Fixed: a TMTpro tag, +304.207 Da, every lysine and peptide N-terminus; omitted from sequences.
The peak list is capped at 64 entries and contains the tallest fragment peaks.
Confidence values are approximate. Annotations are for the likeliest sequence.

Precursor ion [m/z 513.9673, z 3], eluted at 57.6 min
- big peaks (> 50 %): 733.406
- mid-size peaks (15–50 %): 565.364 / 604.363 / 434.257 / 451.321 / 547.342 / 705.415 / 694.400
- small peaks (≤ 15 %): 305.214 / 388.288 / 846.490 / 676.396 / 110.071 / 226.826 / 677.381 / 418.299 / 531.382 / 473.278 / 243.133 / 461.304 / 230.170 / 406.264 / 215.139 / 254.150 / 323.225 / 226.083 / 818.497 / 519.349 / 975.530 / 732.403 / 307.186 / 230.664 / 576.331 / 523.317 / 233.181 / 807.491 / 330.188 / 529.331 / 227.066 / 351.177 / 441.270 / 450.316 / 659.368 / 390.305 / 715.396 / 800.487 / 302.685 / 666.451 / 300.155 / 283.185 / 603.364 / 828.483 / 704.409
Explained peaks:
451.321: y1
565.364: y2
283.185: y2^2
694.400: y3
807.491: y4
434.257: b1
547.342: b2
604.363: b3
733.406: b4
846.490: b5
975.530: b6
676.396: y3-18
677.381: y3-17
529.331: b2-18
715.396: b4-18
828.483: b5-18
406.264: a1
519.349: a2
705.415: a4
818.497: a5
215.139: EL-28 internal
243.133: EL internal
300.155: IGE internal
305.214: tag ion
Peptide matches:
1) EIGELENK	99%
Precursor error: -0.0 ppm
Share of listed intensity explained: 79%
Backbone bonds with an ion: 7 of 7
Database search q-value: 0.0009
Measured neutral mass: 1538.880 Da

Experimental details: The protein sample was treated with trypsin for digestion. The peptides were measured on Orbitrap Fusion Lumos.